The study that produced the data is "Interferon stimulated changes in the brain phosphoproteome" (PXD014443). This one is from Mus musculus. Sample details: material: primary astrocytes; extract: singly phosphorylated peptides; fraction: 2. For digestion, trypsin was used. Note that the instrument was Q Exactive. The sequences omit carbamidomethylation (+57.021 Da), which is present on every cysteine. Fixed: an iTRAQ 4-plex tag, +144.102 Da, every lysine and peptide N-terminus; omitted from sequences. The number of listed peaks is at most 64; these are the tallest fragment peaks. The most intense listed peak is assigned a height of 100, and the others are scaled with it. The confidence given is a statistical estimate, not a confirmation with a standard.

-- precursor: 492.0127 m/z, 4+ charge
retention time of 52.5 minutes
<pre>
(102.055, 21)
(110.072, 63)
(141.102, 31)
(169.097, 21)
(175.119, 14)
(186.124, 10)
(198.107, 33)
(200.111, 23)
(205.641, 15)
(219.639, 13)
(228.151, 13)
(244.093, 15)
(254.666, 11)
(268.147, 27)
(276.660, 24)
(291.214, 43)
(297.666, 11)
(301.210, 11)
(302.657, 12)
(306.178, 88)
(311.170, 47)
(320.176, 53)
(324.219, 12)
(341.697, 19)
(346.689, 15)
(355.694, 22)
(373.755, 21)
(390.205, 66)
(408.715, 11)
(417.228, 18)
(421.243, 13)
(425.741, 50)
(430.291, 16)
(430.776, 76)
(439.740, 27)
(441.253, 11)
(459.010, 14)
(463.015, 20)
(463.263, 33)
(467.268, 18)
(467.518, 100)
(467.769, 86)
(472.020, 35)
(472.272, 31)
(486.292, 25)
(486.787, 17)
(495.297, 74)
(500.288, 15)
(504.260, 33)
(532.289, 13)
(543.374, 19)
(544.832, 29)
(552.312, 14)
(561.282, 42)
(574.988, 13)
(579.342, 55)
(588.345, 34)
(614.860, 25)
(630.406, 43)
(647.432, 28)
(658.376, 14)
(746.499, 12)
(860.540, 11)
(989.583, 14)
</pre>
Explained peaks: 102.055 is imm E, 110.072 is imm H, 219.639 is b2(2+), 244.093 is internal EN, 268.147 is b3-17(2+), 276.660 is b3(2+), 291.214 is y1, 301.210 is b1, 311.170 is b4-18(2+), 320.176 is b4(2+), 324.219 is y4(2+), 346.689 is b5-18(2+), 355.694 is b5(2+), 373.755 is y5(2+), 390.205 is b6-98(2+), 421.243 is b2-17, 430.291 is y2-17, 430.776 is y6(2+), 439.740 is b7-98(2+), 467.518 is prec-98(4+), 467.769 is prec-98(4+)+i, 486.292 is y7-18(2+), 486.787 is y7-17(2+), 495.297 is y7(2+), 504.260 is b8-98(2+), 543.374 is y3-17, 544.832 is y8(2+), 552.312 is b3, 561.282 is b9-98(2+), 579.342 is y9-98(2+), 614.860 is y10-98(2+), 630.406 is y4-17, 647.432 is y4, 658.376 is y11-98(2+), 746.499 is y5, 860.540 is y6, 989.583 is y7
First choice: RHNSAS[Phospho]VENVSLRK
Posterior probability: 80%
Competing matches: RHNS[Phospho]ASVENVSLRK, probability 20%
Protein: Insulin receptor substrate 2 (Irs2, P81122)
Taxon: Mus musculus
Measured neutral mass: 1964.022 Da